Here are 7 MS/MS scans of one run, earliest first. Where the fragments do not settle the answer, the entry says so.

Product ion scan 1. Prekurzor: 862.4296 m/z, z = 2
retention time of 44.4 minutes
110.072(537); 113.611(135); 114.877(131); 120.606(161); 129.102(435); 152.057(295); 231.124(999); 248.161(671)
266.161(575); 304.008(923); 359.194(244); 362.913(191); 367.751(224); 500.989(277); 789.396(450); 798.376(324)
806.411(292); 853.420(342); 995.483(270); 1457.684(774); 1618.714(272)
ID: KHTNTFTSGIQMETK selected as M+1 (low)
Assigned peaks: y2 +TK at 248.16 | y7 at 806.41 | y13 at 1457.68 | b2 +KH at 266.16 | y1-H2O at 129.10 | y3-H2O at 359.19 | y7-NH3 at 789.40 | parent-NH3++ at 853.42 | immonium H at 110.07

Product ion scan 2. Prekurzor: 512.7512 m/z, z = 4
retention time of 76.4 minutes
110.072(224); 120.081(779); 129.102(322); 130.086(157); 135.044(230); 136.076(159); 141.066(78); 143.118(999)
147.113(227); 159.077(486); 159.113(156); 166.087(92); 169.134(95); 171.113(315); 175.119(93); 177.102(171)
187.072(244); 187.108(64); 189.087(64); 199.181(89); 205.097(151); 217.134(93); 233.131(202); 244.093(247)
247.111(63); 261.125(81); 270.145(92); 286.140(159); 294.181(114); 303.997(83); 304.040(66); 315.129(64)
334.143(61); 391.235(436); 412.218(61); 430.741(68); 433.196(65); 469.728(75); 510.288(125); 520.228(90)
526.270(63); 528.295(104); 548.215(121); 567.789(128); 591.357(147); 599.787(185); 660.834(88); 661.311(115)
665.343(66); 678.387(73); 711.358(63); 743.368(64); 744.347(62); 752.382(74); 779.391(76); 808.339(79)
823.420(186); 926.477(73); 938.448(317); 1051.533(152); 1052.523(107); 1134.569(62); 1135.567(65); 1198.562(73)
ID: AVDAGFTSVM[+15.9949]IDASHHPFK selected as M+2 (high)
Elemental formula: C91H136N24O28S
Calculated mass: 2044.9677 Da
Intensity explained: 75%
Assigned peaks: y1 +K at 147.11 | y2 +F at 294.18 | y3 +P at 391.24 | y4 +H at 528.30 | y6 +SH at 752.38 | y7 +A at 823.42 | y7++ at 412.22 | y8 +D at 938.45 | y8++ at 469.73 | y9 +I at 1051.53 | y9++ at 526.27 | y10 +M[+15.9949] at 1198.56 | y10++ at 599.79 | y13++ +TSV at 743.37 | b2 +AV at 171.11 | b3 +D at 286.14 | y1-H2O at 129.10 | y1-NH3 at 130.09 | y10-CH4SO at 1134.57 | y10-CH4SO++ at 567.79 | y13-CH4SO++ at 711.36 | a2 at 143.12 | int(AS-H2O) at 141.07 | int(AS) at 159.08 | int(SV-CO) at 159.11 | int(GF-CO) at 177.10 | int(DA) at 187.07 | int(SV) at 187.11 | int(TS) at 189.09 | int(GF) at 205.10 | int(M[+15.9949]I-CO) at 233.13 | int(DAG) at 244.09 | int(VM[+15.9949]) at 247.11 | int(M[+15.9949]I) at 261.13 | int(SVM[+15.9949]) at 334.14 | int(ASHH) at 433.20 | immonium H at 110.07 | immonium F at 120.08 | y10-CH4SO isotope at 1135.57

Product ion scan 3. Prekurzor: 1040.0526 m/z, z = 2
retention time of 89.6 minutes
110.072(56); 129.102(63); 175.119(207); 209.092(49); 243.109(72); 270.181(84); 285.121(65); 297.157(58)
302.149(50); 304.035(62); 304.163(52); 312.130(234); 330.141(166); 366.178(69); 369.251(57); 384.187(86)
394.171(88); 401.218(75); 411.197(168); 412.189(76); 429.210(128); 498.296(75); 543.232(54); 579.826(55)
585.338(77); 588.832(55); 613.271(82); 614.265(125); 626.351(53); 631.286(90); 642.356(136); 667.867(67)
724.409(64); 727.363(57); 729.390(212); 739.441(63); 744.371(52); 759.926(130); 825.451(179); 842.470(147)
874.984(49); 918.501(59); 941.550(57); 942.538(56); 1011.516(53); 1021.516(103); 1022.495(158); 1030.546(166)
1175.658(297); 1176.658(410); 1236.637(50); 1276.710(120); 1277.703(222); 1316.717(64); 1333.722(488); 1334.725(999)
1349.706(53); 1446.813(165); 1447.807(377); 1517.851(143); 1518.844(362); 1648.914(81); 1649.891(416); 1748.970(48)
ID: GANSVMALGTHPVLSGPAIER selected as M+2 (high)
Elemental formula: C89H149N27O28S
Calculated mass: 2076.0786 Da
Intensity explained: 73%
Assigned peaks: y1 +R at 175.12 | y2 +E at 304.16 | y5 +PAI at 585.34 | y6 +G at 642.36 | y7 +S at 729.39 | y8 +L at 842.47 | y9 +V at 941.55 | y11 +HP at 1175.66 | y12 +T at 1276.71 | y13 +G at 1333.72 | y14 +L at 1446.81 | y15 +A at 1517.85 | b3 +GAN at 243.11 | b4 +S at 330.14 | b5 +V at 429.21 | b7 +MA at 631.29 | b8 +L at 744.37 | y8-NH3 at 825.45 | y11-NH3++ at 579.83 | y13-NH3 at 1316.72 | b4-H2O at 312.13 | b5-H2O at 411.20 | b5-NH3 at 412.19 | b6-NH3 at 543.23 | b7-H2O at 613.27 | b7-NH3 at 614.27 | a4 at 302.15 | a5 at 401.22 | parent-NH3++ at 1030.55 | immonium H at 110.07 | y11 isotope at 1176.66 | y12 isotope at 1277.70 | y13 isotope at 1334.73 | y14 isotope at 1447.81 | y15 isotope at 1518.84

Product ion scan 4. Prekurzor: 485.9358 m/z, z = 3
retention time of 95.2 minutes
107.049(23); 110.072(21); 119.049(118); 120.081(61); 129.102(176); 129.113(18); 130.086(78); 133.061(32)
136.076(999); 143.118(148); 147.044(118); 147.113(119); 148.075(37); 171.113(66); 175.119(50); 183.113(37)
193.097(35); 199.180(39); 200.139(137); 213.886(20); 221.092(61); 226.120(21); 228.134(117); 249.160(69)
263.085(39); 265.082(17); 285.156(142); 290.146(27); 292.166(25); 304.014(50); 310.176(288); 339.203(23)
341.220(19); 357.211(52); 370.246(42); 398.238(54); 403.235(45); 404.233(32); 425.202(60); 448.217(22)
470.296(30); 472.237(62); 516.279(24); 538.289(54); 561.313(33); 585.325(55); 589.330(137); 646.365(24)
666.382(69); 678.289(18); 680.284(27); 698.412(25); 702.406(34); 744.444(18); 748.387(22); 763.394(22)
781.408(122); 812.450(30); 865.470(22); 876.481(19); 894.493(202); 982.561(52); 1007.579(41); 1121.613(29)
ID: YGLNIIDKLDYK selected as M+1 (high)
Elemental formula: C68H107N15O20
Calculated mass: 1453.7817 Da
Intensity explained: 70%
Assigned peaks: y1 +K at 147.11 | y2 +Y at 310.18 | y3 +D at 425.20 | y4 +L at 538.29 | y5 +K at 666.38 | y6 +D at 781.41 | y7 +I at 894.49 | y8 +I at 1007.58 | y9 +N at 1121.61 | y11++ +GL at 646.37 | b2 +YG at 221.09 | b4 +LN at 448.22 | y1-H2O at 129.10 | y1-NH3 at 130.09 | y2-H2O at 292.17 | y6-H2O at 763.39 | y7-H2O at 876.48 | a2 at 193.10 | int(GL-CO) at 143.12 | int(GL) at 171.11 | int(LN-CO) at 200.14 | int(LN) at 228.13 | int(GLN) at 285.16 | int(LNI) at 341.22 | int(IDK) at 357.21 | int(GLNI) at 398.24 | int(IIDK) at 470.30 | int(DKLD) at 472.24 | immonium Y at 136.08

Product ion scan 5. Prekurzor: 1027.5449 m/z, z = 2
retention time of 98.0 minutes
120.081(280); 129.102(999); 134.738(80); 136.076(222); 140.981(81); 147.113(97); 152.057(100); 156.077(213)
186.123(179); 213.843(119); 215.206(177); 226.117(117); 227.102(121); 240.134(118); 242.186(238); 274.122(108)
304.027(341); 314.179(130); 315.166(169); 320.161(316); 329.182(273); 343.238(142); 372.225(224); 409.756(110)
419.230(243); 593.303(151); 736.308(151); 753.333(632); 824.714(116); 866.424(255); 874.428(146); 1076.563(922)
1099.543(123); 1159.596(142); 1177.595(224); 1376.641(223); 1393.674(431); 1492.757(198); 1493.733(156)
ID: LKTAFVSETPLIC[+57.0215]NFQGK selected as M+1 (high)
Elemental formula: C93H149N23O27S
Calculated mass: 2052.0714 Da
Intensity explained: 69%
Assigned peaks: y1 +K at 147.11 | y5 at 593.30 | y6 +C[+57.0215] at 753.33 | y7 +I at 866.42 | y9 +PL at 1076.56 | y10 +T at 1177.60 | y12 +SE at 1393.67 | y13 +V at 1492.76 | b2 +LK at 242.19 | b3 +T at 343.24 | y1-H2O at 129.10 | y2-H2O at 186.12 | y3-H2O at 314.18 | y3-NH3 at 315.17 | y6-NH3 at 736.31 | y10-H2O at 1159.60 | y12-NH3 at 1376.64 | int(IC[+57.0215]) at 274.12 | int(TAF) at 320.16 | int(TAFV) at 419.23 | immonium F at 120.08

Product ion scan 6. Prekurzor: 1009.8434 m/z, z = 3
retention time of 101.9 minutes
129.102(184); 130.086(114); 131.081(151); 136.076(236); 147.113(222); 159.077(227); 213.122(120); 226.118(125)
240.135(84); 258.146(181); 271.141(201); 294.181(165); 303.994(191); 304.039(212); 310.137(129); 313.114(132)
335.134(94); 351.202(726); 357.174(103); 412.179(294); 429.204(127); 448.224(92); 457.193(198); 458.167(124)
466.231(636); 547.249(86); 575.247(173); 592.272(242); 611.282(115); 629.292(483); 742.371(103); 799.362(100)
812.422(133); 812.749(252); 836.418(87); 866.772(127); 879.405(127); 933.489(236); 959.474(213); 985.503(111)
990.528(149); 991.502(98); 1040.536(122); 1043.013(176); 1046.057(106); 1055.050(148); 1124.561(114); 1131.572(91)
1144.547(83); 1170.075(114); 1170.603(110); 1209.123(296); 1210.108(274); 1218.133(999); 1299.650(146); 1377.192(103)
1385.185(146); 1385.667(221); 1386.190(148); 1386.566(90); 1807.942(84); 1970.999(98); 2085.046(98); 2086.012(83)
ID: SAVGNYPTEELPTKRDEVANLIYN[+0.9840]GFK selected as M+1 (fairly high)
Elemental formula: C135H208N34O45
Calculated mass: 3025.5033 Da
Intensity explained: 59%
Assigned peaks: y1 +K at 147.11 | y2 +F at 294.18 | y3 +G at 351.20 | y4 +N[+0.9840] at 466.23 | y5 +Y at 629.29 | y6 +I at 742.37 | y9 +ANL at 1040.54 | y16++ at 933.49 | y21++ at 1218.13 | y22++ +Y at 1299.65 | y24++ +GN at 1385.19 | b2 +SA at 159.08 | b3 +V at 258.15 | b5 +GN at 429.20 | b6 +Y at 592.27 | y1-H2O at 129.10 | y1-NH3 at 130.09 | y18-NH3++ at 1046.06 | y21-H2O++ at 1209.12 | b3-H2O at 240.14 | b5-NH3 at 412.18 | b6-NH3 at 575.25 | a2 at 131.08 | int(VGN) at 271.14 | int(GNY) at 335.13 | int(PTEE) at 457.19 | immonium Y at 136.08

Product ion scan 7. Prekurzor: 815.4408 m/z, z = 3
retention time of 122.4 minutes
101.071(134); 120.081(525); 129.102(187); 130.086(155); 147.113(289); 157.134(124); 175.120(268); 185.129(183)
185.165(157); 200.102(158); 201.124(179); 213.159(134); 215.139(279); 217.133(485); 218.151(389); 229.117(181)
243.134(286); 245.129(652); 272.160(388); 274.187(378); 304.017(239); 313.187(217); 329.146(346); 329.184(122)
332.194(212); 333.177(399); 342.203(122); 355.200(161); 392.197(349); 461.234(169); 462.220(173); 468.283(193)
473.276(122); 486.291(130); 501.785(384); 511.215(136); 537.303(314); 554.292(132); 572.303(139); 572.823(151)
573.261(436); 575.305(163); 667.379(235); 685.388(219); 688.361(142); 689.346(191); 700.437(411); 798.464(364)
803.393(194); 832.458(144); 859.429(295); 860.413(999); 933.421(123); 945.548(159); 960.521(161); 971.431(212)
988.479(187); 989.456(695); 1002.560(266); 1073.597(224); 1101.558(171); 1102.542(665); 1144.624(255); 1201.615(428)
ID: IAQSATLLFGAAVVLEGNNLEN[+0.9840]AK (fairly high)
Elemental formula: C108H178N28O36
Calculated mass: 2443.2959 Da
Intensity explained: 56%
Assigned peaks: y1 +K at 147.11 | y2 +A at 218.15 | y3 +N[+0.9840] at 333.18 | y4 +E at 462.22 | y5 +L at 575.31 | y6 +N at 689.35 | y7 +N at 803.39 | y8 +G at 860.41 | y9 +E at 989.46 | y10 +L at 1102.54 | y11 +V at 1201.62 | b2 +IA at 185.13 | b3 +Q at 313.19 | b6 +SAT at 572.30 | b7 +L at 685.39 | b8 +L at 798.46 | b9 +F at 945.55 | b10 +G at 1002.56 | b11 +A at 1073.60 | b12 +A at 1144.62 | y1-H2O at 129.10 | y1-NH3 at 130.09 | y2-NH3 at 201.12 | y9-H2O at 971.43 | b6-H2O at 554.29 | b7-H2O at 667.38 | a2 at 157.13 | int(VL-CO) at 185.17 | int(AQ) at 200.10 | int(VL) at 213.16 | int(TL) at 215.14 | int(LE) at 243.13 | int(VLE) at 342.20 | immonium Q at 101.07 | immonium F at 120.08

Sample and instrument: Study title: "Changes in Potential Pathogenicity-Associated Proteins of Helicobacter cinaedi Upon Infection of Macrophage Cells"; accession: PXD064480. The sample was sourced from Helicobacter cinaedi CCUG 18818 = ATCC BAA-847. Sample details: strain: ATCC BAA-847. The peptides result from digestion with trypsin. Note that the instrument was Q Exactive HF.